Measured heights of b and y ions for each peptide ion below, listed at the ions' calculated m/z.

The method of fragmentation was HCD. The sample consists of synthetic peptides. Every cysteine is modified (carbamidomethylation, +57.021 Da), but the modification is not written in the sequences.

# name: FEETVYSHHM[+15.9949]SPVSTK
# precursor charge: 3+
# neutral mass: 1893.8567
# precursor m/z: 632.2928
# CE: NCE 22
147.113 2.0 y1
277.118 55.8 b2
335.193 1.6 y3
406.161 11.4 b3
451.724 2.3 y8^2
507.209 4.4 b4
520.253 3.2 y9^2
531.314 1.3 y5
563.769 8.7 y10^2
565.749 0.9 b9^2
606.277 4.0 b5
639.266 2.1 b10^2
645.301 34.4 y11^2
682.782 0.7 b11^2
694.835 16.8 y12^2
745.359 37.1 y13^2
765.381 1.7 y7
769.340 1.4 b6
780.843 1.2 b13^2
809.880 100.0 y14^2
874.401 16.2 y15^2
874.883 13.7 b15^2

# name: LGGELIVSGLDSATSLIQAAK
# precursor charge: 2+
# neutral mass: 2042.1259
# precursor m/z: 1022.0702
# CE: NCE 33
147.113 7.6 y1
171.113 4.8 b2
218.150 8.0 y2
228.134 11.8 b3
289.187 12.4 y3
357.177 100.0 b4
417.246 34.0 y4
470.261 91.5 b5
530.330 28.6 y5
583.345 32.3 b6
643.414 11.6 y6
682.413 10.5 b7
730.446 14.5 y7
831.493 18.5 y8
902.531 9.4 y9
989.563 23.2 y10
1104.589 25.9 y11
1217.674 8.9 y12
1274.695 36.8 y13
1361.727 71.5 y14
1460.796 52.5 y15
1573.880 13.6 y16

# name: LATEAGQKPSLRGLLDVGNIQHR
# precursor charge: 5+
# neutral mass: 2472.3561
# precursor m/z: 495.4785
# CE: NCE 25
156.593 6.2 y2^2
175.119 18.9 y1
185.128 23.6 b2
220.622 4.4 y3^2
277.164 19.3 y4^2
286.176 16.5 b3
312.178 39.6 y2
334.185 20.8 y5^2
362.696 33.3 y6^2
412.230 86.4 y7^2
415.219 10.3 b4
440.236 100.0 y3
486.256 12.3 b5
548.803 5.3 b11^2
553.320 44.3 y4
558.985 56.6 y15^3
601.683 15.4 y16^3
611.339 6.6 y11^2
663.376 29.4 y18^3
667.363 20.0 y5
687.055 78.0 y19^3
724.385 30.8 y6
730.070 17.9 y20^3
768.449 16.5 b15^2
825.962 10.7 b16^2
837.974 12.0 y15^2
904.007 10.3 b18^2

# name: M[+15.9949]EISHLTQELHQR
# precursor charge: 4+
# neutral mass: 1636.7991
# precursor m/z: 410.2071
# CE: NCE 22
175.119 3.0 y1
220.622 11.3 y3^2
277.085 7.1 b2
277.164 32.4 y4^2
303.178 14.5 y2
307.634 7.7 b5^2
341.685 6.8 y5^2
342.189 8.6 y8^3
364.176 2.8 b6^2
387.876 21.4 y9^3
405.714 33.1 y6^2
414.700 1.4 b7^2
416.886 100.0 y10^3
440.236 21.4 y3
454.581 90.9 y11^3
456.238 55.9 y7^2
477.201 2.8 b4
478.729 2.6 b8^2
497.595 31.7 y12^3
512.780 39.6 y8^2
543.250 6.7 b9^2
553.320 4.2 y4
581.310 4.7 y9^2
614.260 5.7 b5
624.826 9.5 y10^2
682.363 6.0 y5
810.422 2.0 y6
956.451 1.2 b8

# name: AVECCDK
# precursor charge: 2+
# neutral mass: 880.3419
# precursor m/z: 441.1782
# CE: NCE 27
147.113 2.6 y1
171.113 26.0 b2
262.140 4.0 y2
291.604 0.5 y4^2
300.155 1.2 b3
356.125 1.8 y5^2
405.660 6.0 y6^2
422.170 10.9 y3
460.186 0.1 b4
582.201 23.6 y4
711.244 100.0 y5
810.312 5.9 y6

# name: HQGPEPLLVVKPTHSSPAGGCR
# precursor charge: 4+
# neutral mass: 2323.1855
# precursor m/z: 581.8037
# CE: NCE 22
175.119 7.6 y1
266.125 26.2 b2
309.145 76.3 y6^2
323.651 11.4 b6^2
352.661 13.5 y7^2
380.193 5.4 b7^2
396.177 6.5 y8^2
436.735 15.8 b8^2
449.193 9.2 y4
484.917 6.0 y14^3
486.269 15.9 b9^2
511.956 20.4 b14^3
520.230 11.1 y5
522.612 7.9 y15^3
540.967 22.7 b15^3
549.242 17.2 b5
563.757 16.1 y11^2
569.977 100.0 b16^3
592.658 18.1 y17^3
617.282 85.0 y6
626.007 10.4 b18^3
627.804 14.1 y12^2
668.023 14.7 y19^3
677.338 42.5 y13^2
687.030 63.0 y20^3
704.314 17.3 y7
726.872 38.7 y14^2
729.716 20.7 y21^3
759.378 20.7 b7
767.430 23.2 b14^2
783.414 24.5 y15^2
791.346 12.6 y8
810.946 6.2 b15^2
839.956 6.4 y16^2
854.462 35.2 b16^2
872.462 11.8 b8
971.531 6.9 b9

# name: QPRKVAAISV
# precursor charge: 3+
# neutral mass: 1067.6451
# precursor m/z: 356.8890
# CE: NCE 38
118.086 100.0 y1
205.118 52.1 y2
318.202 58.3 y3
382.220 15.6 b3
510.315 11.0 b4
609.383 7.4 b5
680.420 10.6 b6
751.457 18.9 b7

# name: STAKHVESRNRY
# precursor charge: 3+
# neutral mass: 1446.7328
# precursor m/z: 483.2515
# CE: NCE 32
189.087 9.5 b2
338.182 2.5 y2
348.183 41.1 y5^2
412.704 3.8 y6^2
462.238 17.5 y7^2
530.768 100.0 y8^2
594.815 45.2 y9^2
630.334 93.2 y10^2
680.858 6.8 y11^2
753.389 6.5 b7

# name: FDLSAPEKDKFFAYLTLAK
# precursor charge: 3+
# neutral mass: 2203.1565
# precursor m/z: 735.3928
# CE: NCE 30
147.113 23.6 y1
218.150 19.3 y2
263.103 100.0 b2
376.187 17.1 b3
432.282 21.4 y4
463.219 17.8 b4
534.256 14.0 b5
545.366 13.8 y5
639.822 12.6 b11^2
708.429 24.2 y6
779.466 26.7 y7
835.961 83.6 y14^2
871.480 31.2 y15^2
914.996 45.6 y16^2
926.535 30.9 y8
971.538 24.2 y17^2
1029.051 13.0 y18^2
1073.603 11.2 y9